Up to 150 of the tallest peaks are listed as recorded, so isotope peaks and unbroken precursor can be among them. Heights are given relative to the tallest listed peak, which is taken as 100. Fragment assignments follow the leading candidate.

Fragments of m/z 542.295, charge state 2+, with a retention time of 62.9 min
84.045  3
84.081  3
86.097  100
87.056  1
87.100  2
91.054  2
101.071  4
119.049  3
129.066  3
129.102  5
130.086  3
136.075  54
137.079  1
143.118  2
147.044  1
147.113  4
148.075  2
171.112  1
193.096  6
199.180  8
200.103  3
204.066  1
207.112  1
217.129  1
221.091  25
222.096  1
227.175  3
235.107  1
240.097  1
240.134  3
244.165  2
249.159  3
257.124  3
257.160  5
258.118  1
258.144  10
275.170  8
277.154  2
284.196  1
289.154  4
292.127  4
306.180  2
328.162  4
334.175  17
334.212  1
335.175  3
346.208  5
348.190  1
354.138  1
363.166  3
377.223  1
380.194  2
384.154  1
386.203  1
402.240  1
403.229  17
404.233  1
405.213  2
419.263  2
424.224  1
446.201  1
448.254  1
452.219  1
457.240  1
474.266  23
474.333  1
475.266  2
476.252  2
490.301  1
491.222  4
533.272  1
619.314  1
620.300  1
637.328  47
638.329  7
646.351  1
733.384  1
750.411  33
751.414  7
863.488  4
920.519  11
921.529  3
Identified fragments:
  147.113 y1 +K
  275.170 y2 +Q
  346.208 y3 +A
  403.229 y4 +G
  474.266 y5 +A
  637.328 y6 +Y
  750.411 y7 +I
  863.488 y8 +I
  920.519 y9 +G
  221.091 b2 +YG
  334.175 b3 +I
  129.102 y1-H2O
  130.086 y1-NH3
  257.160 y2-H2O
  258.144 y2-NH3
  386.203 y4-NH3
  457.240 y5-NH3
  620.300 y6-NH3
  733.384 y7-NH3
  193.096 a2
  306.180 a3
  129.066 int. AG
  143.118 int. GI-CO
  171.112 int. GI
  199.180 int. II-CO
  200.103 int. AQ
  207.112 int. YA-CO
  227.175 int. II
  235.107 int. YA
  249.159 int. IY-CO
  257.124 int. GAQ
  277.154 int. IY
  284.196 int. GII
  292.127 int. YAG
  328.162 int. AGAQ
  348.190 int. IYA
  363.166 int. YAGA
  405.213 int. IYAG
  84.045 immonium Q-NH3
  84.081 immonium K-NH3
  86.097 immonium L/I
  101.071 immonium Q
  136.075 immonium Y
  87.100 immonium L/I isotope
  137.079 immonium Y isotope
  222.096 b2 isotope
  404.233 y4 isotope
  475.266 y5 isotope
  638.329 y6 isotope
  751.414 y7 isotope
  921.529 y9 isotope
Sequence: YGIIYAGAQK
Conf.: 0.99
Elemental formula: C51H78N12O14; Theoretical neutral mass: 1082.5760 Da; From protein: Phosphoserine aminotransferase (CHLRE_07g331550v5, A8IH03); Species: Chlamydomonas reinhardtii; Residues the ladder does not order: none

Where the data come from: The material is from Chlamydomonas reinhardtii. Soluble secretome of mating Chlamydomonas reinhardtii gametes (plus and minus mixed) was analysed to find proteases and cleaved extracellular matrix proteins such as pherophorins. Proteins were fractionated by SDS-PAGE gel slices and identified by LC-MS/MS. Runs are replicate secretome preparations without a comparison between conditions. The sample: material: soluble secretome of mating gametes; extract: SDS-PAGE gel slice, tryptic digest. Proteins were digested with trypsin. Data acquired on Orbitrap Fusion.